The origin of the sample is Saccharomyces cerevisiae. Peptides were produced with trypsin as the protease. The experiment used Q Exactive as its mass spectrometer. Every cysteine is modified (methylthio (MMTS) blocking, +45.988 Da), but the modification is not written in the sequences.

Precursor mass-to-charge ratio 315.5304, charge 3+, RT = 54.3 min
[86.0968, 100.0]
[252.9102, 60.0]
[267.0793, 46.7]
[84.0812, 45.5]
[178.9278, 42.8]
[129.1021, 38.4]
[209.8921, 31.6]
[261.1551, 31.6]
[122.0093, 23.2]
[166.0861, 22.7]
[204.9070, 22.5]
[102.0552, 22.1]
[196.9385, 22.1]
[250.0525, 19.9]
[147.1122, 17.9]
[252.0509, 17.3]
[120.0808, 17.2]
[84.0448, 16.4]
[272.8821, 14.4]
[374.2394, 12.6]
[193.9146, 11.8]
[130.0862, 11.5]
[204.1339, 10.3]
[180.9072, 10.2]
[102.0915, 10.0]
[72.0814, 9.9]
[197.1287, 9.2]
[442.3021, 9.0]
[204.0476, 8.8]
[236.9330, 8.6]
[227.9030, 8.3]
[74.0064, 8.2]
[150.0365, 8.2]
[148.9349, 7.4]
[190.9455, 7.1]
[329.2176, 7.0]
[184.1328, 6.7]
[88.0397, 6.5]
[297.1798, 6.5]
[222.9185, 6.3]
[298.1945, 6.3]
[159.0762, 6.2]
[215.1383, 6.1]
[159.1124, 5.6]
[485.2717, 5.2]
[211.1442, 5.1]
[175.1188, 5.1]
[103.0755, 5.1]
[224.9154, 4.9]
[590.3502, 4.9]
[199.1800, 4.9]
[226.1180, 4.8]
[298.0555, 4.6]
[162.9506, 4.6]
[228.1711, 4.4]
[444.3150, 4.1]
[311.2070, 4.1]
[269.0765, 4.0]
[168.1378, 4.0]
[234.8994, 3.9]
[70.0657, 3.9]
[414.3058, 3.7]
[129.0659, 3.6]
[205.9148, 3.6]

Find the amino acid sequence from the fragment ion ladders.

The precursor, m/z 315.5304 with charge state 3+, has neutral mass 943.569 Da.

y ions: C-terminus first, starting mass water plus a proton (19.018):
y1 147.1122: +128.0944 = K
y2 204.1339: +57.0217 = G
y3 261.1551: +57.0212 = G
y4 374.2394: +113.0843 = L/I
Remaining mass between the last y ion and MH+: 570.34 = an unread stretch

Here is the b series, read from the N-terminus and starting from a proton (1.007):
b2 228.1711: +227.1638 = perhaps K + V (order unknown)
b3 329.2176: +101.0465 = T
b4 442.3021: +113.0845 = L/I

Across the two ladders, b 442.3021 to the complement of y 374.2394: 129.04 = E

That gives {227.1638}TLELGGK; these steps do not settle the rest. I and L are not distinguished.

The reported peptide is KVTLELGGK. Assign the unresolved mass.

KV accounts for the 227.1638 gap (calc. 227.163).
Peptide mass: 943.570 Da (calculated).

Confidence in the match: 99%
Interpreted peaks: imm. V = 72.08, imm. E-18 = 84.04, imm. K-17 = 84.08, imm. L/I = 86.10, imm. E = 102.06, y1-18 = 129.10, y1-17 = 130.09, y1 = 147.11, y2 = 204.13, b2-17 = 211.14, b2 = 228.17, y3 = 261.16, b3-18 = 311.21, b3 = 329.22, y4 = 374.24, a4 = 414.31, b4 = 442.30, y5-18 = 485.27